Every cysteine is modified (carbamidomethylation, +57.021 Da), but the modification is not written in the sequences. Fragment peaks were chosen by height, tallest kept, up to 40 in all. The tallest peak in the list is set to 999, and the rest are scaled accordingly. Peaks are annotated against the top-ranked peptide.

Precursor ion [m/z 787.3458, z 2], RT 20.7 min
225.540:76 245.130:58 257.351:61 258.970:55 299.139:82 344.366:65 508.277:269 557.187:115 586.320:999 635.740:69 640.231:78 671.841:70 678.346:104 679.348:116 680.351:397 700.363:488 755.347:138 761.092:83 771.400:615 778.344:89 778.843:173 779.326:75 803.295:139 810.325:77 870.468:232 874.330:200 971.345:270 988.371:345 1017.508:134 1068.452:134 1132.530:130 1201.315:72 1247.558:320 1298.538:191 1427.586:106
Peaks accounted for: 586.320 (y5), 771.400 (y7), 700.363 (y6), 988.371 (b8), 1247.558 (y11), 971.345 (b8-NH3), 870.468 (y8), 874.330 (b7), 1298.538 (b11), 803.295 (b6), 755.347 (prec-CH4SO++), 1017.508 (y9), 1132.530 (y10), 557.187 (b4), 1427.586 (b12), 778.344 (prec-H2O++), 299.139 (a2), 810.325 (b7-CH4SO)
Leading candidate: YYDDM[Oxidation]VANPNVEK
Conf.: 0.99
Theoretical neutral mass: 1572.6766 Da
Share of listed intensity explained: 70%
Bond coverage: 9 of 12
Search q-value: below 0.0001
Precursor neutral mass: 1572.677 Da
Order taken from the database: P9-V11

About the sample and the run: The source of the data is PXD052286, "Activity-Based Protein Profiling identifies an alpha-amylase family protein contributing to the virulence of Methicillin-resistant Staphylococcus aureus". The sample material stems from Staphylococcus aureus. Sample details: strain: USA300 JE2; material: cells; medium: tryptic soy agar with 100 mM MgCl2; time: 24 h growth; extract: streptavidin enrichment of probe-labelled proteins. Proteins were subjected to digestion with trypsin. Fragment spectra were generated by CID and measured on LTQ Orbitrap.